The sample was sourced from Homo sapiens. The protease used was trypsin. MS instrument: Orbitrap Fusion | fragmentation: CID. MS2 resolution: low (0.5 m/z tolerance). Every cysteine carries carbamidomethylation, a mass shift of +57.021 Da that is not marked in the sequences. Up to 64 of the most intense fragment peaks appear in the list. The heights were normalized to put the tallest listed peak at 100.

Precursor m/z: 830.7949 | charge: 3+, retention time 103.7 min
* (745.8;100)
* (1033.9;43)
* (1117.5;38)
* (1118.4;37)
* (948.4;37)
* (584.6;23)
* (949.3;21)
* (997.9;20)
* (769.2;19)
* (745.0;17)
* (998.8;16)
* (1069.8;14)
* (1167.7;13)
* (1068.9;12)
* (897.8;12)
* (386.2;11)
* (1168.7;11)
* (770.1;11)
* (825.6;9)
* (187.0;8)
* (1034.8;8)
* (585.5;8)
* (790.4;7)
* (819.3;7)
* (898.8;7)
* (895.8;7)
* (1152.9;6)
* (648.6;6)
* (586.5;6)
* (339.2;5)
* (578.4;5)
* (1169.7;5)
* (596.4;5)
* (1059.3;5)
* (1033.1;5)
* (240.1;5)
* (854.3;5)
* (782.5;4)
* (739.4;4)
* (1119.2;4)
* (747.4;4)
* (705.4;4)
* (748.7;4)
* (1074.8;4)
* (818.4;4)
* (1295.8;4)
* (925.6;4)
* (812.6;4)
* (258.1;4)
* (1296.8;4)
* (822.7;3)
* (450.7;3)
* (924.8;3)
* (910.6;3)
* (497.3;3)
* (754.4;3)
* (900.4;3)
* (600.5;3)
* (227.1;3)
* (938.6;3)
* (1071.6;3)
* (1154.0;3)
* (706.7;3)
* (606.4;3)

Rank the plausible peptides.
{"GEAPAAVTSAQVIKPPLIFVDPNR": 0.99}

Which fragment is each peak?
* 187.0 = b2
* 240.1 = b3-H2O
* 258.1 = b3
* 386.2 = y3
* 497.3 = b6
* 584.6 = y10++
* 596.4 = b7
* 600.5 = y5
* 745.0 = y21+++
* 747.4 = y6
* 754.4 = y13++
* 769.2 = y22+++
* 818.4 = y14++
* 897.8 = y16++
* 948.4 = y17++
* 997.9 = y18++
* 1033.1 = y19++
* 1068.9 = y20++
* 1117.5 = y21++
* 1152.9 = y22++
* 1167.7 = y10
* 1168.7 = y10 isotope
* 1295.8 = y11
* 1296.8 = y11 isotope

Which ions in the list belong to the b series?
b2, b3, b6 and b7.

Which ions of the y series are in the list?
y3, y5, y6, y10, y11, y13, y14, y16, y17, y18, y19, y20, y21 and y22.

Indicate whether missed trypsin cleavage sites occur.
No, none.